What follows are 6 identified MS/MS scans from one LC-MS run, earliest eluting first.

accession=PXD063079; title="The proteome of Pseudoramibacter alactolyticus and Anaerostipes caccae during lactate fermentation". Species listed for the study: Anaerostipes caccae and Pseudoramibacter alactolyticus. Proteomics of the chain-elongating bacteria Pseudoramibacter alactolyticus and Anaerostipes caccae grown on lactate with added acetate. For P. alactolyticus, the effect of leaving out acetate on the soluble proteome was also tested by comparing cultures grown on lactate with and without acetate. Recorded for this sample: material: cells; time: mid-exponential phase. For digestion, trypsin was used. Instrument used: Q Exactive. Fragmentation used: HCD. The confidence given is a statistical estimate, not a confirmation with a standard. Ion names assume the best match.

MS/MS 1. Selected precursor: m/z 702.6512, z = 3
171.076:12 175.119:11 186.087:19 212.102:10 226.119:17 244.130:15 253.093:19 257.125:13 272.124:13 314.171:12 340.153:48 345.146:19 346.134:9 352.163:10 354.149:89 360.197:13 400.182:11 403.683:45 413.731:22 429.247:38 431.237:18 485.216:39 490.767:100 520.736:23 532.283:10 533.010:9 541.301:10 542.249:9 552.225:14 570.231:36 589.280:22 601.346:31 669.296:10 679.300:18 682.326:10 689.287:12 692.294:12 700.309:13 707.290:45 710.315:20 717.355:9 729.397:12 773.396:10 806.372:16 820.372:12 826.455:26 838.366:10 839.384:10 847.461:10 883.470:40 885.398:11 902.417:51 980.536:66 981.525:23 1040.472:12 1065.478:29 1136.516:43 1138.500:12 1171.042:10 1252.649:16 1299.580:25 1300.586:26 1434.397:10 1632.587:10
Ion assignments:
* 429.25 = y4
* 589.28 = y5 +C(+57.02)
* 902.42 = y8 +GQQ
* 1065.48 = y9 +Y
* 1136.52 = y10 +A
* 1299.58 = y11 +Y
* 253.09 = b2 +HD
* 352.16 = b3 +V
* 570.23 = b5 +MS
* 707.29 = b6 +H
* 354.15 = b6^2+
* 806.37 = b7 +V
* 403.68 = b7^2+
* 485.22 = b8^2+ +Y
* 1040.47 = b9 +A
* 520.74 = b9^2+
* 700.31 = y6-NH3
* 885.40 = y8-NH3
* 552.23 = b5-H2O
* 689.29 = b6-H2O
* 345.15 = b6-H2O^2+
* 679.30 = a6
* 186.09 = internal GQ
* 212.10 = internal PN
* 257.13 = internal QQ
* 1300.59 = y11 isotope
First choice: HDVMSHVYAYGQQC(+57.02)PNAK picked at isotope +1
Probability correct: 99%

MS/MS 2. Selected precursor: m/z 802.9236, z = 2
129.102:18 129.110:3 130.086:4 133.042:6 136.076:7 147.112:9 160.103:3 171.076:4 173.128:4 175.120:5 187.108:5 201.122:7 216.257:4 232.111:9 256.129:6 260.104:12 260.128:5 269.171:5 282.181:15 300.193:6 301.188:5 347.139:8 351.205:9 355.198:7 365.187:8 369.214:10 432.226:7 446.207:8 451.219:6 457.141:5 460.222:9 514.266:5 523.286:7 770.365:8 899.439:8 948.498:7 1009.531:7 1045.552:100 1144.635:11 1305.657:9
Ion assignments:
* 147.11 = y1 +K
* 948.50 = y9
* 1045.55 = y10 +P
* 523.29 = y10^2+
* 1144.64 = y11 +V
* 201.12 = b2 +IS
* 300.19 = b3 +V
* 460.22 = b4 +C(+57.02)
* 129.10 = y1-H2O
* 130.09 = y1-NH3
* 514.27 = y10-H2O^2+
* 282.18 = b3-H2O
* 173.13 = a2
* 432.23 = a4
* 187.11 = internal SV
* 232.11 = internal VC(+57.02)-CO
* 260.10 = internal VC(+57.02)
* 347.14 = internal SVC(+57.02)
* 446.21 = internal SVC(+57.02)V
* 133.04 = imm C(cam)
First choice: ISVC(+57.02)VPSGATEVEKK picked at isotope +1
Probability correct: 90%

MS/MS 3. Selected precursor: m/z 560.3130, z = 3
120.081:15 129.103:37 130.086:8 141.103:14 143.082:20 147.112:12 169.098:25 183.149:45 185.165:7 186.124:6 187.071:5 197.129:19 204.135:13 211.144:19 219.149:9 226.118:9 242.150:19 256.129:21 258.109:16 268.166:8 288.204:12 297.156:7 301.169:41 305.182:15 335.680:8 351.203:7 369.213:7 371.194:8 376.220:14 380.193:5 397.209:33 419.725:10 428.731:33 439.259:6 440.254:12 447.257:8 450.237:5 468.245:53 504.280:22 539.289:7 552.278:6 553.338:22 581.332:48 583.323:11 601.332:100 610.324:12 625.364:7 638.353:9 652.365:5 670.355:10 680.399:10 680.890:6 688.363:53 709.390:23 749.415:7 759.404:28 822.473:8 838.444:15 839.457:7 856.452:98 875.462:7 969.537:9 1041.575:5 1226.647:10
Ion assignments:
* 147.11 = y1 +K
* 204.14 = y2 +G
* 305.18 = y3 +T
* 376.22 = y4 +A
* 447.26 = y5 +A
* 504.28 = y6 +G
* 601.33 = y7 +P
* 301.17 = y7^2+
* 688.36 = y8 +S
* 759.40 = y9 +A
* 856.45 = y10 +P
* 428.73 = y10^2+
* 969.54 = y11 +L
* 1226.65 = y14 +GEA
* 143.08 = b2 +AA
* 242.15 = b3 +V
* 638.35 = b7
* 709.39 = b8 +A
* 822.47 = b9 +L
* 129.10 = y1-H2O
* 130.09 = y1-NH3
* 186.12 = y2-H2O
* 583.32 = y7-H2O
* 335.68 = y8-H2O^2+
* 838.44 = y10-H2O
* 419.73 = y10-H2O^2+
* 141.10 = internal PA-CO
* 169.10 = internal PA
* 183.15 = internal PI-CO
* 187.07 = internal GE
* 197.13 = internal VP
* 211.14 = internal PI
* 226.12 = internal PGA
* 256.13 = internal PAS
* 258.11 = internal GEA
* 268.17 = internal AVP
* 297.16 = internal PGAA
* 369.21 = internal LPAS
* 371.19 = internal IGEA
* 397.21 = internal PIGE
* 468.25 = internal PIGEA
* 581.33 = internal PIGEAL
First choice: AAVPIGEALPASPGAATGK picked at isotope +1
Probability correct: 99%

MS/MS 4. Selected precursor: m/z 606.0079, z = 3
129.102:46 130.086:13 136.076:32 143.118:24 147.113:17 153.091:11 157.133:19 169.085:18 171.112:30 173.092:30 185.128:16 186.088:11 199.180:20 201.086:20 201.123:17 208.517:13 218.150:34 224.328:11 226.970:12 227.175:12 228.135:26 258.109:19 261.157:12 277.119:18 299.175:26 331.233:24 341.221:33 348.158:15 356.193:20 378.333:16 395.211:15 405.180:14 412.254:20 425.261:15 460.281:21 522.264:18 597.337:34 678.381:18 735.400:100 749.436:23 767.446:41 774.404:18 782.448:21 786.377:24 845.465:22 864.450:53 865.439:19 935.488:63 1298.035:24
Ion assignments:
* 147.11 = y1 +K
* 218.15 = y2 +A
* 331.23 = y3 +I
* 460.28 = y4 +E
* 678.38 = y6 +AF
* 735.40 = y7 +G
* 864.45 = y8 +E
* 935.49 = y9 +A
* 171.11 = b2 +IG
* 341.22 = b4 +VA
* 412.25 = b5 +A
* 597.34 = b7 +QG
* 767.45 = b9 +LG
* 129.10 = y1-H2O
* 130.09 = y1-NH3
* 201.12 = y2-NH3
* 749.44 = b9-H2O
* 143.12 = a2
* 157.13 = internal IA-CO
* 173.09 = internal AE-CO
* 185.13 = internal IA
* 186.09 = internal QG
* 201.09 = internal AE
* 228.14 = internal GVA
* 258.11 = internal AEG
* 277.12 = internal FE
* 348.16 = internal AFE
* 356.19 = internal QGLG
* 405.18 = internal EGAF
First choice: IGVAAQGLGIAEGAFEIAK picked at isotope +1
Probability correct: 99%

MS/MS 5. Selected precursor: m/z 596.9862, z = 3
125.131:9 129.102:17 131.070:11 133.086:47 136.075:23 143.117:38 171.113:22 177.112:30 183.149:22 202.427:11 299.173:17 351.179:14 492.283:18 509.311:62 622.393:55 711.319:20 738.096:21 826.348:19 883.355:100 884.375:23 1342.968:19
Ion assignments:
* 711.32 = y5
* 826.35 = y6 +D
* 883.36 = y7 +G
* 171.11 = b2 +GL
* 129.10 = y1-H2O
* 143.12 = a2
* 299.17 = internal GLQ
* 509.31 = internal PIGLQ
* 622.39 = internal PIGLQL
First choice: GLPIGLQLLGDC(+57.02)FQEK picked at isotope +1
Probability correct: 90%

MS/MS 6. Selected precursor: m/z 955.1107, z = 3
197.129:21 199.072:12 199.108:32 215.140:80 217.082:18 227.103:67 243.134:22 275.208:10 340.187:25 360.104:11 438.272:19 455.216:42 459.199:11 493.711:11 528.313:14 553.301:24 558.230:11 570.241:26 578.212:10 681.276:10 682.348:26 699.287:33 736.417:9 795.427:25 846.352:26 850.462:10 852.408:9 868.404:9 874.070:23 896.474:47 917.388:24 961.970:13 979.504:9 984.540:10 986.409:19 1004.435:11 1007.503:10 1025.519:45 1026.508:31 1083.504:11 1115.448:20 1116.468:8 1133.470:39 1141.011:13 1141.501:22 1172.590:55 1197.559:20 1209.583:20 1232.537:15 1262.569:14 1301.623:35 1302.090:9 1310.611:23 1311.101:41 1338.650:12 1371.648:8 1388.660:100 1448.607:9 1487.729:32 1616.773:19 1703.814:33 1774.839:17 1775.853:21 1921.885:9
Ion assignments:
* 275.21 = y2 +KK
* 438.27 = y3 +Y
* 553.30 = y4 +D
* 682.35 = y5 +E
* 795.43 = y6 +L
* 896.47 = y7 +T
* 1025.52 = y8 +E
* 1172.59 = y9 +F
* 1301.62 = y10 +E
* 1388.66 = y11 +S
* 1487.73 = y12 +V
* 1616.77 = y13 +E
* 1703.81 = y14 +S
* 852.41 = y14^2+
* 1774.84 = y15 +A
* 1921.89 = y16 +F
* 1083.50 = y18^2+ +DE
* 1141.01 = y19^2+ +D
* 1197.56 = y20^2+ +L
* 1310.61 = y22^2+ +PE
* 874.07 = y22^3+
* 243.13 = b2 +EL
* 340.19 = b3 +P
* 1007.50 = y8-H2O
* 1371.65 = y11-NH3
* 1302.09 = y22-NH3^2+
* 1141.50 = b10-H2O
* 215.14 = a2
* 199.07 = internal SE-H2O
* 199.11 = internal PE-CO
* 217.08 = internal SE
* 227.10 = internal PE
* 360.10 = internal DDE
* 455.22 = internal PELD
* 570.24 = internal PELDD
* 699.29 = internal PELDDE
* 1775.85 = y15 isotope
First choice: ELPELDDEFASEVSEFETLEDYKK picked at isotope +1
Probability correct: 99%